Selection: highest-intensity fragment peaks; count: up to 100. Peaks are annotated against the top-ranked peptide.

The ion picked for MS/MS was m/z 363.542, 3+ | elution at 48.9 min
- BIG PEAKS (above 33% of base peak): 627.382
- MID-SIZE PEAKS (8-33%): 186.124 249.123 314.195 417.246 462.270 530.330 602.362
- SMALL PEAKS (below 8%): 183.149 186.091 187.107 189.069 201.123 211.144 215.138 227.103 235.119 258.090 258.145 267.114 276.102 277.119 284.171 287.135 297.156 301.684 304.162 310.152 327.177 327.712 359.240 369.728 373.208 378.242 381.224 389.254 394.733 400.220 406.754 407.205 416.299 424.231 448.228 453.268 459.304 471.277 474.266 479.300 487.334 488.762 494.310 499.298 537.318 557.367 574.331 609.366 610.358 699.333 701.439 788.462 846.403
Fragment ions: 304.162 -> y2+ +Q(+0.98)R, 417.246 -> y3+ +L, 530.330 -> y4+ +L, 627.382 -> y5+ +P, 314.195 -> y5++, 378.242 -> y6++ +K, 406.754 -> y7++ +G, 471.277 -> y8++ +E, 277.119 -> b2+ +FE, 287.135 -> y2-NH3+, 400.220 -> y3-NH3+, 610.358 -> y5-NH3+, 369.728 -> y6-NH3++, 462.270 -> y8-H2O++, 249.123 -> a2+, 183.149 -> PL-CO internal, 186.124 -> GK internal, 211.144 -> PL internal, 453.268 -> PLLQ(+0.98) internal
Possible sequences:
  FEGKPLLQ(+0.98)R (99%)
Molecular formula: C50H81N13O14
Explained intensity: 64%
Protein: BolA-like protein 2 (BOLA2, Q9H3K6)
Residues: 44-52
Organism: Homo sapiens
Observed mass: 1087.604 Da
Order not shown by the fragments: Q8-R9

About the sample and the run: Species sampled: Homo sapiens. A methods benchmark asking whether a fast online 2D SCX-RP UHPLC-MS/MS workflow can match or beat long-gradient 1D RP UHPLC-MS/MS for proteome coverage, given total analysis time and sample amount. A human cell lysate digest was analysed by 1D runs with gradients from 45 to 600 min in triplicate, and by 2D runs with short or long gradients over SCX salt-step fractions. Conditions of this sample: run type: fraction series; material: cell lysate tryptic digest; method: 2D SCX-RP UHPLC-MS/MS, long gradients; fraction: SCX 50 mM salt step. Digest: trypsin. Ion dissociation was performed by HCD.